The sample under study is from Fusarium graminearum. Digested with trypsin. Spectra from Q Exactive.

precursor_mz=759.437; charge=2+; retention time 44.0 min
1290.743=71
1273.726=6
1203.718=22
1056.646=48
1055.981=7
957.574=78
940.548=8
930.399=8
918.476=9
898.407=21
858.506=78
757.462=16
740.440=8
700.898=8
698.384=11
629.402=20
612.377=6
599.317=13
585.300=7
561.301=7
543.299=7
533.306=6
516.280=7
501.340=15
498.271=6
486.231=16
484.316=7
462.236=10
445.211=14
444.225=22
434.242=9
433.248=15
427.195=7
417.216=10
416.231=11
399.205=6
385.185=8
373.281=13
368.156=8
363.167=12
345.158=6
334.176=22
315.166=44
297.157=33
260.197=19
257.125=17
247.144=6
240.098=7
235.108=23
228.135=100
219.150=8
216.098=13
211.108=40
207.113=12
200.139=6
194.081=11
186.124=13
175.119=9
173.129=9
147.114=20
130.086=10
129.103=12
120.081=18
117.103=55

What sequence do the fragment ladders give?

The precursor appears at m/z 759.437 with charge 2+; its neutral mass is 1516.859 Da.

Take water plus a proton (19.018) as the start and read the y series from the C-terminus:
y1 147.114: +128.096 = K
y2 260.197: +113.083 = L/I
y3 373.281: +113.084 = L/I
y4 501.340: +128.059 = Q
y5 629.402: +128.062 = Q
y6 757.462: +128.060 = Q
y7 858.506: +101.044 = T
y8 957.574: +99.068 = V
y9 1056.646: +99.072 = V
y10 1203.718: +147.072 = F
y11 1290.743: +87.025 = S
Whole peptide (MH+) minus the last y ion: 227.12 = perhaps A + R, or L/I + N, or Q + V (order unknown)

Start at 1.007 (a proton) and follow the b series from the N-terminus:
b2 228.135: +227.128 = perhaps A + R, or L/I + N, or Q + V (order unknown)
b3 315.166: +87.031 = S
b4 462.236: +147.070 = F
b5 561.301: +99.065 = V

Together the steps give {227.128}SFVVTQQQLLK, with each open stretch written as its mass. Read L as L or I.

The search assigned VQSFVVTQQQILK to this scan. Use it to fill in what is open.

Gap 227.128 -> VQ (227.127)
Calculated mass 1516.861 Da; observed 1516.859 Da.

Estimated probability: 0.99
Interpreted peaks:
147.114: y1
260.197: y2
373.281: y3
501.340: y4
629.402: y5
757.462: y6
858.506: y7
957.574: y8
1056.646: y9
1203.718: y10
1290.743: y11
228.135: b2
315.166: b3
462.236: b4
561.301: b5
129.103: y1-H2O
130.086: y1-NH3
484.316: y4-NH3
612.377: y5-NH3
940.548: y8-NH3
1273.726: y11-NH3
700.898: y12-H2O++
211.108: b2-NH3
297.157: b3-H2O
444.225: b4-H2O
445.211: b4-NH3
543.299: b5-H2O
200.139: a2
434.242: a4
533.306: a5
207.113: int. SF-CO
216.098: int. QS
219.150: int. FV-CO
235.108: int. SF
247.144: int. FV
257.125: int. QQ
334.176: int. SFV
345.158: int. QSF-H2O
363.167: int. QSF
385.185: int. QQQ
433.248: int. SFVV
486.231: int. TQQQ
498.271: int. QQQI
120.081: immonium F